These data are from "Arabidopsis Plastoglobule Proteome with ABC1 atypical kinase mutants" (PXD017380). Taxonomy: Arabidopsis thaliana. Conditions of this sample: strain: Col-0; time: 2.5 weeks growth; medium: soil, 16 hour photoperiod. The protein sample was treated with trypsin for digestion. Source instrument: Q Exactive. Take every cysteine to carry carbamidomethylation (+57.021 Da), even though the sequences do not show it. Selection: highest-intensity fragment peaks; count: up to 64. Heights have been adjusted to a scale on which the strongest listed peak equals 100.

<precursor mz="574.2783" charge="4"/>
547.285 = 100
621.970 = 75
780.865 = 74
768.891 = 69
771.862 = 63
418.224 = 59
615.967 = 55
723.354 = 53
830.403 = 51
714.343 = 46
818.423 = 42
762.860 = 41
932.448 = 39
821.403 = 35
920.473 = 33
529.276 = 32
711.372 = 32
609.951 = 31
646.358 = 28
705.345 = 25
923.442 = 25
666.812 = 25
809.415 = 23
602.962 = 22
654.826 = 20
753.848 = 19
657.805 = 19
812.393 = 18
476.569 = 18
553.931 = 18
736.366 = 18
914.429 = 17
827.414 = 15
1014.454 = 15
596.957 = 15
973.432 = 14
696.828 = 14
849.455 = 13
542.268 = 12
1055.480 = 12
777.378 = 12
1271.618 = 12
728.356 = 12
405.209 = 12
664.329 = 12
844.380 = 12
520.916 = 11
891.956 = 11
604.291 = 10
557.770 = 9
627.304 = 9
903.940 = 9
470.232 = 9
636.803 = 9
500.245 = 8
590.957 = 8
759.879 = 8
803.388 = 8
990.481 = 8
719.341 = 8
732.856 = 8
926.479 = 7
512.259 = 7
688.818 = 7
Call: ESTLGFVDLLRDDYVEKDR plus an aluminium ion in place of three protons (+23.958 Da), site not determined 0.90
From protein: Ribulose bisphosphate carboxylase large chain (rbcL, O03042) | Position in protein: 340-358
Ion assignments: 547.285: y4 | 646.358: y5 | 809.415: y6 | 405.209: y6²⁺ | 654.826: y10²⁺ | 711.372: y11²⁺ | 780.865: y12²⁺ | 520.916: y12³⁺ | 830.403: y13²⁺ | 553.931: y13³⁺ | 903.940: y14²⁺ | 602.962: y14³⁺ | 932.448: y15²⁺ | 621.970: y15³⁺ | 529.276: y4-H2O | 771.862: y12-H2O²⁺ | 821.403: y13-H2O²⁺ | 923.442: y15-H2O²⁺ | 470.232: b5-H2O | 500.245: int(LRDD)